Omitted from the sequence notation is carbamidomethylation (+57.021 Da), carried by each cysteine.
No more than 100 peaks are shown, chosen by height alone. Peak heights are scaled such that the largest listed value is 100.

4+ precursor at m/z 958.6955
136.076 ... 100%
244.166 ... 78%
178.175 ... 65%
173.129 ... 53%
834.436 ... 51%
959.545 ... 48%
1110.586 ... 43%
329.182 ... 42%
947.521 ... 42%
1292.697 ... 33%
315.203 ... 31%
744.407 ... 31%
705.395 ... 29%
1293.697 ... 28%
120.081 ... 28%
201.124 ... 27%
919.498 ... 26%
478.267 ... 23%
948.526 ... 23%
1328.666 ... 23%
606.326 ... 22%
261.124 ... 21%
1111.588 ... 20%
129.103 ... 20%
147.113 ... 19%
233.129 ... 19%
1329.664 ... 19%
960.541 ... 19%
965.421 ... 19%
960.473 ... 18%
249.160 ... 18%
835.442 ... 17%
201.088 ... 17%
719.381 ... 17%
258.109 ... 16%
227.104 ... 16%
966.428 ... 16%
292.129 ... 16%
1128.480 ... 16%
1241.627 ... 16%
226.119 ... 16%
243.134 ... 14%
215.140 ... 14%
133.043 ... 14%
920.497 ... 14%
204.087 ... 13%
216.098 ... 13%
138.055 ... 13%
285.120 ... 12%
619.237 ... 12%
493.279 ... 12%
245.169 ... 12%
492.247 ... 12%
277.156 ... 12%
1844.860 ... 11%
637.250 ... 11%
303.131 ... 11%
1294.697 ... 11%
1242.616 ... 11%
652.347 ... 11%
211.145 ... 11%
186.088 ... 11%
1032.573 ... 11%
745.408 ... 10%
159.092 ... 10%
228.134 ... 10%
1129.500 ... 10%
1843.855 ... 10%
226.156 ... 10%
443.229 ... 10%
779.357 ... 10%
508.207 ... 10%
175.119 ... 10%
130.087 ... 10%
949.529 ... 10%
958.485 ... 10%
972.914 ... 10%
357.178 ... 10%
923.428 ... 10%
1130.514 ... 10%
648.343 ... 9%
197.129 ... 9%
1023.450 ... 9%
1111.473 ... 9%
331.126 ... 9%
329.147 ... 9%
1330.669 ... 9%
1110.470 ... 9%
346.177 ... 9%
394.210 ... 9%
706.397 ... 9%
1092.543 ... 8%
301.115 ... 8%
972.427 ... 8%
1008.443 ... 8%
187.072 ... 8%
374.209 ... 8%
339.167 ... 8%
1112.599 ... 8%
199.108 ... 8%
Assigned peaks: 147.11 is y1 +K, 244.17 is y2 +P, 315.20 is y3 +A, 478.27 is y4 +Y, 606.33 is y5 +Q, 705.40 is y6 +V, 834.44 is y7 +E, 947.52 is y8 +L, 1110.59 is y9 +Y, 1241.63 is y10 +M, 1328.67 is y11 +S, 1843.86 is y16, 201.12 is b2 +SI, 329.18 is b3 +Q, 492.25 is b4 +Y, 779.36 is b7 +TDA, 965.42 is b9 +GE, 1128.48 is b10 +Y, 129.10 is y1-H2O, 130.09 is y1-NH3, 226.16 is y2-H2O, 1110.47 is b10-H2O, 173.13 is a2, 186.09 is int GQ, 187.07 is int DA, 197.13 is int TI-H2O, 215.14 is int TI, 216.10 is int NT, 228.13 is int VQ, 243.13 is int LE, 249.16 is int YI-CO, 258.11 is int AGE, 277.16 is int YI, 285.12 is int SNT-H2O, 292.13 is int QY, 301.12 is int GQD, 303.13 is int SNT, 331.13 is int QDS, 339.17 is int EVQ-H2O, 357.18 is int EVQ, 508.21 is int QYTD, 133.04 is C(cam) immonium, 136.08 is Y immonium, 245.17 is y2 isotope, 706.40 is y6 isotope, 835.44 is y7 isotope, 948.53 is y8 isotope, 949.53 is y8 2nd isotope, 966.43 is b9 isotope, 1111.47 is b10-H2O isotope, 1111.59 is y9 isotope, 1112.60 is y9 2nd isotope, 1329.66 is y11 isotope, 1330.67 is y11 2nd isotope, 1844.86 is y16 isotope
Proposed peptides:
1. SIQYTDAGEYICTASNTIGQDSQSMYLEVQYAPK | 99%
Mods: only the fixed ones | Formula: C165H251N41O60S2 | Theoretical neutral mass: 3830.7291 Da | Error: +6.2 ppm | Cleavages seen: 18 of 33 | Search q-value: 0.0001 | Measured neutral mass: 3830.753 Da

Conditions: Conditions of this sample: organism: Mus musculus; material: brain; treatment: untreated; extract: MAX glycopeptide enrichment. Enzymatic digestion was performed using trypsin. Instrument: Orbitrap Fusion Lumos, HCD.